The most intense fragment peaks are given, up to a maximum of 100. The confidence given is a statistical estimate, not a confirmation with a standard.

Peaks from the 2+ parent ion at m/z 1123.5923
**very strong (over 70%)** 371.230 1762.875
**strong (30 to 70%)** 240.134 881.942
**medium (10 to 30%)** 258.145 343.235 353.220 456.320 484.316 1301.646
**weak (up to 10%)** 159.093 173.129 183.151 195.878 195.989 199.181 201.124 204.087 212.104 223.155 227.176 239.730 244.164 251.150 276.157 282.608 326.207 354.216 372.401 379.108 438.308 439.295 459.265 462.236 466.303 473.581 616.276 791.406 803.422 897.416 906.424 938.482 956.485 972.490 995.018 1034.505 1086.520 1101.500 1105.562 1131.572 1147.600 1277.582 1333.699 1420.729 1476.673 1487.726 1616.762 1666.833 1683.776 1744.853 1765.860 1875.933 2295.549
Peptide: GSILIPNMSSVLKDETVWEK (secure)
PTMs: none
Formula: C100H164N24O32S
Mass error: +1.6 ppm
Matched intensity: 82%
Bonds covered: 11 of 19
Order not shown by the fragments: G1-I3, P6-M8, S10-V11, E15-V17, E19-K20
Peak annotations: 159.093 [imm W], 173.129 [int SI-28], 199.181 [int IL-28], 201.124 [int SI], 212.104 [int PN], 227.176 [int IL], 240.134 [b3-18], 258.145 [b3], 276.157 [y2], 343.235 [a4], 353.220 [b4-18], 371.230 [b4], 456.320 [a5], 462.236 [y3], 466.303 [b5-18], 484.316 [b5], 616.276 [int PNMSSV], 791.406 [y6], 881.942 [y15^2+], 906.424 [y7], 938.482 [y16^2+], 995.018 [y17^2+], 1034.505 [y8], 1147.600 [y9], 1333.699 [y11], 1420.729 [y12], 1744.853 [y15-18], 1762.875 [y15], 1875.933 [y16]

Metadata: The sample comes from Mus musculus. Sample conditions: material: primary hepatocytes; genotype: liver-specific Cluh knockout. The protease used was trypsin. Note that the data were acquired on Q Exactive with HCD fragmentation.